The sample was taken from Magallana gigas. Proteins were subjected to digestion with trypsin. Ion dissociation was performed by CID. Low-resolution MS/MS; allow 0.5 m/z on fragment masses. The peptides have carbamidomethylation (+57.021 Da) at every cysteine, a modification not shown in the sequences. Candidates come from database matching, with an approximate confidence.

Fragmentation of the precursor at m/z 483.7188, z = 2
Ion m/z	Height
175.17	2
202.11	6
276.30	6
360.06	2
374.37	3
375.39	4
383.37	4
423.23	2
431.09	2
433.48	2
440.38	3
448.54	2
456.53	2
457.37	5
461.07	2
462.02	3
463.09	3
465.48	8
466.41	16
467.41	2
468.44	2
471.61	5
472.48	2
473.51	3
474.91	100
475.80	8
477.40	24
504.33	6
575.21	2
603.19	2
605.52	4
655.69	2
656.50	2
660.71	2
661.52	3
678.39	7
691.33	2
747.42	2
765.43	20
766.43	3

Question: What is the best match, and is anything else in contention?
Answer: NSSDTWTR
Confidence in the match: very strong, 98%
Other possibilities: n/a

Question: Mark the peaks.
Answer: 175.17 [y1], 276.30 [y2], 678.39 [y5], 765.43 [y6], 202.11 [b2], 691.33 [b6], 747.42 [y6-18], 477.40 [a5], 474.91 [p-18^2+], 766.43 [y6 iso1]

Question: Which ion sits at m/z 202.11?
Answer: The ion observed at m/z 202.11 is b2. It represents the first 2 residues (NS), charge 1+.

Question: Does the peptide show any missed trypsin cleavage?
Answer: It has none.

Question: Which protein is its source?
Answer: MAM and LDL-receptor class A domain-containing protein 1 (A0A8W8NNU4), residues 735 to 742; the same sequence is also encoded elsewhere (other genes: 2).